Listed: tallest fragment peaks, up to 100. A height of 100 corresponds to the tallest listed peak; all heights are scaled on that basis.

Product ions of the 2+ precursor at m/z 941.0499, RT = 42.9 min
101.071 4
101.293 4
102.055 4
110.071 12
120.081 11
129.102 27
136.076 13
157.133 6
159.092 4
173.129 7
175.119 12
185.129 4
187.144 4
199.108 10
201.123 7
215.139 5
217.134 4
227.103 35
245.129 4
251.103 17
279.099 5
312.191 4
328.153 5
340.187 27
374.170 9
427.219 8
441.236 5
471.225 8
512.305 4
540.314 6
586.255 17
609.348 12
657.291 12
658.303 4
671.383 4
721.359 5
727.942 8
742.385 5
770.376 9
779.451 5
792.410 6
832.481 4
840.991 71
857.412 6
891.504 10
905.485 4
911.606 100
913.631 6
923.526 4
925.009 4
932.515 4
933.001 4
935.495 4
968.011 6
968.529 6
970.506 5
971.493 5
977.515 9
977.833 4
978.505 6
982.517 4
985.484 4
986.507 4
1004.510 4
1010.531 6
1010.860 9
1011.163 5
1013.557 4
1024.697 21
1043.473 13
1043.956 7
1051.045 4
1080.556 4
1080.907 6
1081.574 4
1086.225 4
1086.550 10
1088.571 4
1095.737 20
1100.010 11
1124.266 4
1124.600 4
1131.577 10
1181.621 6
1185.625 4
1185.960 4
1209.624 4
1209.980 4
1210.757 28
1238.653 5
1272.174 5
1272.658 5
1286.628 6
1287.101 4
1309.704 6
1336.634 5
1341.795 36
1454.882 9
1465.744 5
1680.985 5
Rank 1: VTPEIMDALPSLKLVVR 99%
Modified residues: none | Elemental formula: C85H149N21O24S | Calculated mass: 1880.0805 Da | Precursor error: +2.5 ppm | Cleavages seen: 9 of 16 | Protein: D-3-phosphoglycerate dehydrogenase (Amuc_0705, B2UQ07) | Residues: 53-69 | Residues whose order the peaks leave open: P3-E4, P10-V16
Fragment matches: 175.119 y1+ | 911.606 y8+ | 1024.697 y9+ | 1095.737 y10+ | 1210.757 y11+ | 1341.795 y12+ | 1454.882 y13+ | 727.942 y13++ | 1680.985 y15+ | 840.991 y15++ | 891.504 y16++ | 201.123 b2+ | 427.219 b4+ | 857.412 b8+ | 970.506 b9+ | 832.481 y15-NH3++ | 173.129 a2+ | 328.153 int. TPE | 340.187 int. PEI | 441.236 int. TPEI | 471.225 int. PEIM | 586.255 int. PEIMD | 657.291 int. PEIMDA | 102.055 imm. E

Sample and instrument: The sample derives from Akkermansia muciniphila ATCC BAA-835. Sample conditions: strain: MucT (ATCC BAA-835); material: cells; medium: basal medium; treatment: vehicle control; time: 12 h. The protease used was trypsin. How were the spectra acquired? On Orbitrap Exploris 480, using HCD.